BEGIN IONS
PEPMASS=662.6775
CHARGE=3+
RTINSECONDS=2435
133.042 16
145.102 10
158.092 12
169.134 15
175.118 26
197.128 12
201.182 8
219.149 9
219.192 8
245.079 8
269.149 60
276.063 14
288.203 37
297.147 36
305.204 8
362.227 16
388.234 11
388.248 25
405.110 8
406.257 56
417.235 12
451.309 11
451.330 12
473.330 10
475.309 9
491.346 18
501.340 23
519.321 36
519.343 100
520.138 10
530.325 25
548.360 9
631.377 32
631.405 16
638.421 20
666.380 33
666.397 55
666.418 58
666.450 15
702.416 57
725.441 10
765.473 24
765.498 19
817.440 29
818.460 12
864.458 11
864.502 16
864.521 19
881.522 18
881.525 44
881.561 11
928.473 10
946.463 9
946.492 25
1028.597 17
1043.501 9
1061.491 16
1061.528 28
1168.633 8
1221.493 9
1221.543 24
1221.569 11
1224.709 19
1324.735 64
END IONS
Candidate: [iTRAQ8plex]-TIFVC[Carbamidomethyl]DEDATLELR [0.99]
Modifications: an iTRAQ 8-plex tag on the N-terminus and carbamidomethylation on C5; Calculated mass: 1985.0082 Da; Share of listed intensity explained: 46%; Organism: Felis catus; Measured neutral mass: 1985.011 Da
Ion assignments:
ion	m/z
Imm-C(cam)	133.042
y1-NH3	158.092
y1	175.118
internal DE	245.079
internal C[Carbamidomethyl]D	276.063
y2	288.203
internal C[Carbamidomethyl]DE	405.110
b1	406.257
a2	491.346
b2-H2O	501.340
b2	519.343
y4	530.325
y5	631.377
a3	638.421
b3	666.418
y6	702.416
b4	765.473
y7	817.440
y8-H2O	928.473
y8	946.492
y9-H2O	1043.501
y9	1061.528
y10	1221.543

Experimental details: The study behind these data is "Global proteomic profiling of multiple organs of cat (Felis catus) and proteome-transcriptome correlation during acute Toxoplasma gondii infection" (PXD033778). The sample was obtained from Felis catus. Sample details: time: 7 days post-infection. Digestion was done with trypsin. Spectra from TripleTOF 5600.